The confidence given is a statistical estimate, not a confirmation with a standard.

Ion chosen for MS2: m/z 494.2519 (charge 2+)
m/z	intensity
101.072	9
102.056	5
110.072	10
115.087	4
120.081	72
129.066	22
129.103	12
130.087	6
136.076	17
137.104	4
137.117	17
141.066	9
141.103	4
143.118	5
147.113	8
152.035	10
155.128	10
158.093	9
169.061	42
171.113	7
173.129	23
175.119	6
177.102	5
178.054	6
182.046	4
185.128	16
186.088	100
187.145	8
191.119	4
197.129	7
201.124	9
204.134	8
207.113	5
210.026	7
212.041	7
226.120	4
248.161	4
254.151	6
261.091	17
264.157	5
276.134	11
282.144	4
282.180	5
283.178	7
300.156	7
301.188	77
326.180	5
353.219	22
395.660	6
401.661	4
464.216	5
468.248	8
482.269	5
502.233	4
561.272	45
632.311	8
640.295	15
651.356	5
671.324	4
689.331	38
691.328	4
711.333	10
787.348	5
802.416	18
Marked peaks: 101.072 (Q immonium) | 129.066 (int GA) | 129.103 (y1-H2O) | 130.087 (y1-NH3) | 143.118 (int IG-CO) | 147.113 (y1) | 158.093 (a2) | 169.061 (b2-NH3) | 171.113 (int IG) | 186.088 (b2) | 204.134 (y2) | 226.120 (int GAP) | 261.091 (int PM(diox)) | 282.144 (b3-NH3) | 283.178 (y3-H2O) | 301.188 (y3) | 464.216 (y4) | 561.272 (y5) | 632.311 (y6) | 689.331 (y7) | 802.416 (y8)
Sequence: GQIGAPM(diox)PGK
Confidence: 0.90
Formula: C41H70N12O14S
Mass error: +3.8 ppm
Cleavages seen: 8 of 9
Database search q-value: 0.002
Source protein: Pyruvate carboxylase, mitochondrial (PC, P11498)
Position in protein: 1110-1119
Neutral mass: 986.489 Da
Residues whose order the peaks leave open: G1-Q2

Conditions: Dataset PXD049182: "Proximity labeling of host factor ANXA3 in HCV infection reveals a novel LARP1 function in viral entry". Conditions of this sample: organism: Homo sapiens; hepatitis C virus; strain: Huh7.5; material: cell lysate streptavidin pull-down; extract: biotinylated proteins, streptavidin enrichment, in-gel trypsin digest. The proteins underwent trypsin digestion. Setup: Q Exactive, HCD.